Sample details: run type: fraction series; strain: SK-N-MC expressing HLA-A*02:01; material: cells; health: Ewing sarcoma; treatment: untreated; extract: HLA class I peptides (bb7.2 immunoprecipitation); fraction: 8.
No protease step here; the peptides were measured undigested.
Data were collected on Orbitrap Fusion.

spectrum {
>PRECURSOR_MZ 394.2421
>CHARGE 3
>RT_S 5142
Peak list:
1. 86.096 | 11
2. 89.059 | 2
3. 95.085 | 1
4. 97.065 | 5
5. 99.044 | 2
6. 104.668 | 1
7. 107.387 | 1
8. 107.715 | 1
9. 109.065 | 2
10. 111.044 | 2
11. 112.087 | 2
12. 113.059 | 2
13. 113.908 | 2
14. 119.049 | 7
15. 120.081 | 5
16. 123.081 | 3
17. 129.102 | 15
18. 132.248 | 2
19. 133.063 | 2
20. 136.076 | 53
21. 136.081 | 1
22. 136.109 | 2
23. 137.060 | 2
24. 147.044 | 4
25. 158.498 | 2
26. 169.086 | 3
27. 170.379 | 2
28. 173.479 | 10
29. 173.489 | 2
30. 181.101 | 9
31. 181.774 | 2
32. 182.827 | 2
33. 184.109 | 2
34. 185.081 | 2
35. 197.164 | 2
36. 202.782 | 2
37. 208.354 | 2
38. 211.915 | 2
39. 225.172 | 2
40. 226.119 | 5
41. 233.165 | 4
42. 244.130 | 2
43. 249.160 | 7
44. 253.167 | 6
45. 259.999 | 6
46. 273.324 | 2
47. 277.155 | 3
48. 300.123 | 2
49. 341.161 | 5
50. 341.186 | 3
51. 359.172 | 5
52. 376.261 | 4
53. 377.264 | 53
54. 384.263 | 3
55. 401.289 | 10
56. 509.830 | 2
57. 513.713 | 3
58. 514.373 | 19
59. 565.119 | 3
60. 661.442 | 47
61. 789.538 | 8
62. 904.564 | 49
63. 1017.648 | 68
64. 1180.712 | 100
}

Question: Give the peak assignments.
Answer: {"86.096": "immonium L/I", "112.087": "immonium R-NH3", "120.081": "immonium F", "136.076": "immonium Y", "244.130": "int DK", "249.160": "a2", "277.155": "b2", "384.263": "y3-NH3", "401.289": "y3", "514.373": "y4", "661.442": "y5", "789.538": "y6", "904.564": "y7", "1017.648": "y8", "1180.712": "precursor"}

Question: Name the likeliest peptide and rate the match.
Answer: YLDKFIRLL
Assignment confidence: 99%

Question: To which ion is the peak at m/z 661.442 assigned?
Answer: The peak at m/z 661.442 belongs to y5, i.e. the last 5 residues (FIRLL), charge 1+.

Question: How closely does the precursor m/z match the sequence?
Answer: We calculate m/z 394.2411, so the error is +2.4 ppm.

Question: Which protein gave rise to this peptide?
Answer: Guanine nucleotide-binding protein-like 3-like protein (GNL3L, Q9NVN8), residues 294 to 302.

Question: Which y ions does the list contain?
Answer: y3, y4, y5, y6, y7 and y8.